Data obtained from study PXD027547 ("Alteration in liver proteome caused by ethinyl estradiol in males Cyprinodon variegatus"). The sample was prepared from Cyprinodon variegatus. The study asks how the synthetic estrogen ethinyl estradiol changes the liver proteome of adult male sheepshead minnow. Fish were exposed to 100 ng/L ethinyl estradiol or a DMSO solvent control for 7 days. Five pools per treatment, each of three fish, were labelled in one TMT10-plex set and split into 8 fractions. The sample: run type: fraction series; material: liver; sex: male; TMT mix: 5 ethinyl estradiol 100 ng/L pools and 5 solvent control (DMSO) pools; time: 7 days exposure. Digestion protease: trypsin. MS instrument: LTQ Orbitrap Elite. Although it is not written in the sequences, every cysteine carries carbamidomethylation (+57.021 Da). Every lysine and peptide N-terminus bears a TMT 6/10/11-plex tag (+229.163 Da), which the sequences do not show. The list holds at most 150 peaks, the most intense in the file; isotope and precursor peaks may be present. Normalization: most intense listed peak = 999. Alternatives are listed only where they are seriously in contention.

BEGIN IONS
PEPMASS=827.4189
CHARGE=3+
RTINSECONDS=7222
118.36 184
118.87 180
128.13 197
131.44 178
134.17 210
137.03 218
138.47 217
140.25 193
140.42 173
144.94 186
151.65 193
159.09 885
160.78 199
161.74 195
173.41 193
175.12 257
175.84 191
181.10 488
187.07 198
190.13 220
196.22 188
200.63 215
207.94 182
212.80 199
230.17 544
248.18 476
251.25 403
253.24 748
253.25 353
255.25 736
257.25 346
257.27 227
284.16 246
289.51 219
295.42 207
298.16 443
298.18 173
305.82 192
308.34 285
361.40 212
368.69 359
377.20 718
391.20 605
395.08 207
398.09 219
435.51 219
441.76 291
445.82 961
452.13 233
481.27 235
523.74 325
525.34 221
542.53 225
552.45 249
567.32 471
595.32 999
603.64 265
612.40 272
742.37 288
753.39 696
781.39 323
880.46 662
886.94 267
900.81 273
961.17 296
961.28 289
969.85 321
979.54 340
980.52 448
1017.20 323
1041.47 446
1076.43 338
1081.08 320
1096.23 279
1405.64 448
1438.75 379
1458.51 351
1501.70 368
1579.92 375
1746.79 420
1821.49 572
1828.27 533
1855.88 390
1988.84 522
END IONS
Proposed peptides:
* HNNWVVPTVYQGMYNATTR | 0.90
Modifications: only the fixed ones; Molecular formula: C108[13C]4H167N30[15N]O31S; Theoretical neutral mass: 2479.2270 Da; Error: +3.2 ppm; Intensity explained: 26%; Order taken from the database: H1-N2, P7-Y10, Q11-T18
Ion assignments: 595.32 is b3; 159.09 is Imm-W; 753.39 is a4; 880.46 is b5; 391.20 is b4 2+; 230.17 is cleaved tag; 567.32 is a3; 1041.47 is y9; 298.16 is b3 2+; 1501.70 is y13; 979.54 is b6; 781.39 is b4; 175.12 is y1; 481.27 is b2; 128.13 is reporter; 298.18 is int(VPT)